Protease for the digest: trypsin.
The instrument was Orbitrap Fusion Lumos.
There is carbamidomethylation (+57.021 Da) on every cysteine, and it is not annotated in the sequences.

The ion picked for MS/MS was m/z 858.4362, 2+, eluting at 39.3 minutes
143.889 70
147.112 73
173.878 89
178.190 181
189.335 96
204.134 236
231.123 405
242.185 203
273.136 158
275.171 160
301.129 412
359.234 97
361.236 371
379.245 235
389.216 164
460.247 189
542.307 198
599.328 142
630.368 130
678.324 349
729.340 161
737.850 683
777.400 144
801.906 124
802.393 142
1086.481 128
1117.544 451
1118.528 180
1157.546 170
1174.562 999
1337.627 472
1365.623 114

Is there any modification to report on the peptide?
Negative.

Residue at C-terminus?
Residue: lysine (K).

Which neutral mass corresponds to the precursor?
The calculation (m/z − 1.00728) × 2 returns 1714.858 Da.

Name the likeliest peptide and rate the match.
LKHYGPGWVSMANAGK (0.99)

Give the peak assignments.
m/z 147.112: y1
m/z 204.134: y2
m/z 242.185: b2
m/z 273.136: int(HY-CO)
m/z 275.171: y3
m/z 301.129: int(HY)
m/z 361.236: b3-H2O
m/z 379.245: b3
m/z 389.216: y4
m/z 460.247: y5
m/z 542.307: b4
m/z 599.328: b5
m/z 678.324: y7
m/z 729.340: y14-NH3^2
m/z 737.850: y14^2
m/z 777.400: y8
m/z 801.906: y15^2
m/z 1117.544: y11
m/z 1157.546: y12-NH3
m/z 1174.562: y12
m/z 1337.627: y13

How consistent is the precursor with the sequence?
Theoretical m/z 858.4379; mass error -2.0 ppm.

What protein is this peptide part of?
Peptidyl-prolyl cis-trans isomerase B (PPIB, P23284), residues 130 to 145.

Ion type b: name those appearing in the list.
b2, b3, b4 and b5.

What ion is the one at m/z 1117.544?
Ion: y11. m/z: 1117.544. Corresponds to the last 11 residues (PGWVSMANAGK), charge 1+.